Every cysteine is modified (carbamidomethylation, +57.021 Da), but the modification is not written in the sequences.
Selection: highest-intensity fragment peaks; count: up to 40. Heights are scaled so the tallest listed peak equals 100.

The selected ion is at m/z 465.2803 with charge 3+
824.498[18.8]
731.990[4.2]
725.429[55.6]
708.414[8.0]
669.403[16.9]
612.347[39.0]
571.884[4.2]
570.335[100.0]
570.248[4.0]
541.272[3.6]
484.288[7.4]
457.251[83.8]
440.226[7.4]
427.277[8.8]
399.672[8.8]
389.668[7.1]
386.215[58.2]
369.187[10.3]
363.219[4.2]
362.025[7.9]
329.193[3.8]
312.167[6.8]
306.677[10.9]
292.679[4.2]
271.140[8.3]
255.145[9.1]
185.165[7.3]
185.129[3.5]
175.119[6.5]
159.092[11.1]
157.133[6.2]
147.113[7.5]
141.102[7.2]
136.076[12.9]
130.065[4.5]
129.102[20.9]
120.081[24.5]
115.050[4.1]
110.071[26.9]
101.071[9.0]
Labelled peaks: 175.119 (y(1) +R), 329.193 (y(3) +GP), 386.215 (y(4) +G), 457.251 (y(5) +A), 570.335 (y(6) +L), 669.403 (y(7) +V), 484.288 (b(4)), 612.347 (b(5) +Q), 306.677 (b(5)++), 725.429 (b(6) +L), 363.219 (b(6)++), 824.498 (b(7) +V), 255.145 (y(2)-NH3), 312.167 (y(3)-NH3), 369.187 (y(4)-NH3), 440.226 (y(5)-NH3), 115.050 (int GG), 157.133 (int LA-CO), 185.129 (int LA), 271.140 (int AAQ), 101.071 (imm. Q)
Match: VK[+114.0429]AAQLVLAGGPR, confident, 99%
PTMs: a diglycine remnant of ubiquitin on K2; Theoretical neutral mass: 1392.8201 Da; Precursor error: -0.8 ppm; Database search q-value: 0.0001; Protein: SH2B adapter protein 2 (Sh2b2, Q9JID9); Position in protein: 417-429; Taxon: Mus musculus

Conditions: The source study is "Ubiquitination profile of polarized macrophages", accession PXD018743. Species: Mus musculus. Sample conditions: material: macrophages; treatment: lipopolysaccharide; extract: K-ε-GG ubiquitin remnant peptide enrichment. Digestion of the proteins employed trypsin. For these measurements the instrument was Q Exactive and fragmentation was done by HCD.